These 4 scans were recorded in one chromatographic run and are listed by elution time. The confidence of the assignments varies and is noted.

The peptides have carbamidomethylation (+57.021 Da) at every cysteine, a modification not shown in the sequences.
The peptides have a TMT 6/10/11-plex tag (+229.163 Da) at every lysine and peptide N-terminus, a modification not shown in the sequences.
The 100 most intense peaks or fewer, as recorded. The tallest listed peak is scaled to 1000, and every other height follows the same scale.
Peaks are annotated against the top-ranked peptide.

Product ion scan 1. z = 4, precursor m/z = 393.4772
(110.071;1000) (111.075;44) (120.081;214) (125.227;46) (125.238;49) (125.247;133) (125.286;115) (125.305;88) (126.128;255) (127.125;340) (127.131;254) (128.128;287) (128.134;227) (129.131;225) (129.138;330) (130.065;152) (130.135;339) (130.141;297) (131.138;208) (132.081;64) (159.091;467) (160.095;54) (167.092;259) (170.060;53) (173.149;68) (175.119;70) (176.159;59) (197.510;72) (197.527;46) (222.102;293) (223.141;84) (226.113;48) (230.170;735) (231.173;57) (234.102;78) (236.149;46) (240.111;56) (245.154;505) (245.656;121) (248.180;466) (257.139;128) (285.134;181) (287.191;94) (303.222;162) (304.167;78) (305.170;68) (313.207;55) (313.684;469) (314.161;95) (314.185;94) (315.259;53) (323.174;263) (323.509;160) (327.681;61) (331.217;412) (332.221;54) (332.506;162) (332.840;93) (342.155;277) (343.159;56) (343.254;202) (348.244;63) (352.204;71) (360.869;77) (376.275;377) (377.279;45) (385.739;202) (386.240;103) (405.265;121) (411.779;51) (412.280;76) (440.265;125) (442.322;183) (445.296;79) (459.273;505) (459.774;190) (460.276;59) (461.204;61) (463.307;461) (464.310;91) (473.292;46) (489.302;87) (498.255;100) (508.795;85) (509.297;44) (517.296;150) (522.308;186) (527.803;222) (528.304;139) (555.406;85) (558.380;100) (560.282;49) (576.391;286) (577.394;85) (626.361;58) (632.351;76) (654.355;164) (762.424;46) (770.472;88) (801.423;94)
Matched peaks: no assignments
Possible peptides: not identified

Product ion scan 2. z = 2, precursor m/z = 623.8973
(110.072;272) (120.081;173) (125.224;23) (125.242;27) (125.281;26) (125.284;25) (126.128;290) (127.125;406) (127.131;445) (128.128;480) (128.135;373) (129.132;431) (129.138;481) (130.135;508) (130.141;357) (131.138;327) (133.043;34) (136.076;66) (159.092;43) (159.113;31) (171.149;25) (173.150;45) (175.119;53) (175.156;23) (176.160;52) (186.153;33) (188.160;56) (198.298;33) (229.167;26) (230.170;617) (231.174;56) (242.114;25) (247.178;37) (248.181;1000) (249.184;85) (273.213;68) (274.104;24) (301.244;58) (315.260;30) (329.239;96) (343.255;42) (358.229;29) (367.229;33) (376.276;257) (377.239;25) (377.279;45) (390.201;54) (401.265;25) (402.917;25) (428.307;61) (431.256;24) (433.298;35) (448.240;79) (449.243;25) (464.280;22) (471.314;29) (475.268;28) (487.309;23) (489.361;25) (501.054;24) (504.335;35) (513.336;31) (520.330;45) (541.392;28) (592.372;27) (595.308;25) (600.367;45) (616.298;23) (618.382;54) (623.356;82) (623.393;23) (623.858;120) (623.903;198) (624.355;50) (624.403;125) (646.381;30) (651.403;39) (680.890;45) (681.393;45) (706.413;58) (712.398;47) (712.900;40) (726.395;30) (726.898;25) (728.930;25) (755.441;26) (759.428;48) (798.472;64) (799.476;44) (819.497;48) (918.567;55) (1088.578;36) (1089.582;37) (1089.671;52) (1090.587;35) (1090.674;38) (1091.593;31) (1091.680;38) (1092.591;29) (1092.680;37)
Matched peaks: 376.276 = y1+ +K | 489.361 = y2+ +I | 706.413 = y4+ +GC | 819.497 = y5+ +L | 918.567 = y6+ +V | 329.239 = b1+ +V | 428.307 = b2+ +V | 541.392 = b3+ +L | 301.244 = a1+ | 623.903 = p++ | 133.043 = imm C(cam) | 230.170 = whole tag | 126.128 = reporter ion | 127.125 = reporter ion | 127.131 = reporter ion | 128.128 = reporter ion | 128.135 = reporter ion | 129.132 = reporter ion | 129.138 = reporter ion | 130.135 = reporter ion | 130.141 = reporter ion | 131.138 = reporter ion | 231.174 = whole tag isotope | 377.279 = y1+ isotope | 624.403 = p++ isotope
Possible peptides: {"VVLGCIK": "60%"}

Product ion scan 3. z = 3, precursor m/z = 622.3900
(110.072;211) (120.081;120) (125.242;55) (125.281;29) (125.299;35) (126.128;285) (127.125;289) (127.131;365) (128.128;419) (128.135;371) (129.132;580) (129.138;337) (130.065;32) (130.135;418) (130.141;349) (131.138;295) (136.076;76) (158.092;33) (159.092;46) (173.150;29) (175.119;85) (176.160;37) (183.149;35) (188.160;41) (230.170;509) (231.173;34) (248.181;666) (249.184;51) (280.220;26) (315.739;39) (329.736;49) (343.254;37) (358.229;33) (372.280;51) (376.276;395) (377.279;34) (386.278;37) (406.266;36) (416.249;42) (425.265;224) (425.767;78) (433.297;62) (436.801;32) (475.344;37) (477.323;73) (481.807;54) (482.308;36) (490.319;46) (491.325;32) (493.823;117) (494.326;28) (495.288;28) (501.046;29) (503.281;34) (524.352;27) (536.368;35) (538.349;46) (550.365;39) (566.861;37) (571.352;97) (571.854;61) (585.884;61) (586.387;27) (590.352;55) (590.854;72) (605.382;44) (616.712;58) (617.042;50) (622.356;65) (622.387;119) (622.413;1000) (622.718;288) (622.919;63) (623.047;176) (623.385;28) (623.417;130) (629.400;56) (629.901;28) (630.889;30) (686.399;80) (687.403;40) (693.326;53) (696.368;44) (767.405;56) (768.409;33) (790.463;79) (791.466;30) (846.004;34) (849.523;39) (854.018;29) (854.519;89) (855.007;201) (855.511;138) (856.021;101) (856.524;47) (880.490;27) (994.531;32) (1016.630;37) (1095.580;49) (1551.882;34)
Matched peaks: 376.276 = y1+ +K | 477.323 = y2+ +T | 605.382 = y3+ +Q | 790.463 = y5+ +GQ | 1016.630 = y7+ +LL | 849.523 = b3+ +FKD | 425.265 = b3++ | 481.807 = b4++ +L | 538.349 = b5++ +L | 566.861 = b6++ +G | 630.889 = b7++ +Q | 686.399 = b8-NH3++ | 616.712 = p-NH3+++ | 622.387 = p+++ | 120.081 = imm F | 230.170 = whole tag | 126.128 = reporter ion | 127.125 = reporter ion | 127.131 = reporter ion | 128.128 = reporter ion | 128.135 = reporter ion | 129.132 = reporter ion | 129.138 = reporter ion | 130.135 = reporter ion | 130.141 = reporter ion | 131.138 = reporter ion | 231.173 = whole tag isotope | 377.279 = y1+ isotope | 425.767 = b3++ isotope | 482.308 = b4++ isotope | 617.042 = p-NH3+++ isotope | 791.466 = y5+ isotope
Possible peptides: {"FKDLLGQQTK": "95%"}
Calculated monoisotopic mass: 1864.1391 Da

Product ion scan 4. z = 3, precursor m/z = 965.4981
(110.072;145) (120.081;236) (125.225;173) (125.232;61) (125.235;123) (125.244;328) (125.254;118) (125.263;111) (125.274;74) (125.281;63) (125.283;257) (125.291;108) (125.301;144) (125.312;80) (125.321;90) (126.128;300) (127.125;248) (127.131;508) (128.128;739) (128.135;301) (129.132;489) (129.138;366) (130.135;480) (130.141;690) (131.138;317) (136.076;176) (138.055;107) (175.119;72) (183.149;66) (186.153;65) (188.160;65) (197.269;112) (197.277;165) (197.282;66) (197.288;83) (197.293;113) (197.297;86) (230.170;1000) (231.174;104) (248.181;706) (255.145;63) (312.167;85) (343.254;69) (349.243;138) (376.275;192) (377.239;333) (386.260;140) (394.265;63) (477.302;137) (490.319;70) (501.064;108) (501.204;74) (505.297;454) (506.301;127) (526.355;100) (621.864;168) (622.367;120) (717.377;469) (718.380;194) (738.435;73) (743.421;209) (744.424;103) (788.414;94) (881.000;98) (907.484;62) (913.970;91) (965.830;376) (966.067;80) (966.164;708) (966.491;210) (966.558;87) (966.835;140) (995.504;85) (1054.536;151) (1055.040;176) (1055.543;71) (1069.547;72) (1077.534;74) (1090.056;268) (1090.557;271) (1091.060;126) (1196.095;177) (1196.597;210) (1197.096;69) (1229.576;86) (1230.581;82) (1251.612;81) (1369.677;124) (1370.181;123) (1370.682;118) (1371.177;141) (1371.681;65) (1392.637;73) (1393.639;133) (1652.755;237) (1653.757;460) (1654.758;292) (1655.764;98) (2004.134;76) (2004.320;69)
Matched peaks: 175.119 = y1+ +R | 743.421 = y7+ | 1069.547 = y9+ +YY | 1229.576 = y10+ +C | 1392.637 = y11+ +Y | 1652.755 = y13+ +PY | 377.239 = b1+ +F | 505.297 = b2+ +Q | 717.377 = b4+ +PD | 788.414 = b5+ +A | 621.864 = b7++ +PK | 255.145 = y2-NH3+ | 312.167 = y3-NH3+ | 349.243 = a1+ | 477.302 = a2+ | 526.355 = int(APK) | 738.435 = int(PDAPK) | 120.081 = imm F | 136.076 = imm Y | 230.170 = whole tag | 126.128 = reporter ion | 127.125 = reporter ion | 127.131 = reporter ion | 128.128 = reporter ion | 128.135 = reporter ion | 129.132 = reporter ion | 129.138 = reporter ion | 130.135 = reporter ion | 130.141 = reporter ion | 131.138 = reporter ion | 231.174 = whole tag isotope | 506.301 = b2+ isotope | 622.367 = b7++ isotope | 718.380 = b4+ isotope | 744.424 = y7+ isotope | 1230.581 = y10+ isotope | 1653.757 = y13+ isotope | 1654.758 = y13+ 2nd isotope | 1655.764 = y13+ 3rd isotope
Possible peptides: {"FQPDAPKPYYCYYPFGLGPR": "99%"}
Calculated monoisotopic mass: 2893.4667 Da

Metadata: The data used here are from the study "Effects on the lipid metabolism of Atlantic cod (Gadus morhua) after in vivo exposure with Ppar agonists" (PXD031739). Sample organism: Gadus morhua. Liver lysed in urea, trypsin digested, TMT 10-plex labelled, high-pH reversed-phase fractionated into 8 fractions, 2-hour nano-LC gradient, Q Exactive HF. The peptides result from digestion with trypsin. The data were collected using HCD fragmentation.